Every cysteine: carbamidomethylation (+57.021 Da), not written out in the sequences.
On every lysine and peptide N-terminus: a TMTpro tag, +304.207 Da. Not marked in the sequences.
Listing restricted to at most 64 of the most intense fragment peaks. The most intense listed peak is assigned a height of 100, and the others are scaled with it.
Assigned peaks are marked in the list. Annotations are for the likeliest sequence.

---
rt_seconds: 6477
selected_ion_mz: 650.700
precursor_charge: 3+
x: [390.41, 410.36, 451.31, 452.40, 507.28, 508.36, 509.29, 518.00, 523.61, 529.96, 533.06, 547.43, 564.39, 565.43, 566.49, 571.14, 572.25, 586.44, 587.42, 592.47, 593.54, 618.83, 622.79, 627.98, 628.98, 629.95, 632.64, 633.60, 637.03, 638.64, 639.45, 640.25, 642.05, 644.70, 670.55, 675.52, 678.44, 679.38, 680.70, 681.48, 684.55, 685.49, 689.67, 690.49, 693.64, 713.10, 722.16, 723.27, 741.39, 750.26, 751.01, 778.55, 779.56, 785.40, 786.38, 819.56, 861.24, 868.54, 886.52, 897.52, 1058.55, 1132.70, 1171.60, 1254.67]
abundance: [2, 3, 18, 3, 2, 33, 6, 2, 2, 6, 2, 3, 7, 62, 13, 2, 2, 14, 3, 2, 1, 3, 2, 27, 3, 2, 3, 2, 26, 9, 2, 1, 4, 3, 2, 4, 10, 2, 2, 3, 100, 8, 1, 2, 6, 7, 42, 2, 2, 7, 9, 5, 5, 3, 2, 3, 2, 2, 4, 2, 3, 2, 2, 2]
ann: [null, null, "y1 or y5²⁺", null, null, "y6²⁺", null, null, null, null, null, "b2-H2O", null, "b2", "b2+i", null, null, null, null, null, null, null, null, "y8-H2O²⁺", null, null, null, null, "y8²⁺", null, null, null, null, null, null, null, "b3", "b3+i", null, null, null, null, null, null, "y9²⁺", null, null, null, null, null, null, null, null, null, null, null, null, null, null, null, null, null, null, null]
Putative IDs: {"M(ox)LLQQDLSSYK": 0.30}
Observed mass: 1949.078 Da

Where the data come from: Source species: Rattus norvegicus. Conditions of this sample: material: neurointermediate lobe of pituitary; strain: Sprague Dawley; fraction: 12. Proteins were cut into peptides with trypsin. The fragmentation method was CID, and the measurements were made on Orbitrap Fusion Lumos. The fragment scans are low resolution (about ±0.5 m/z).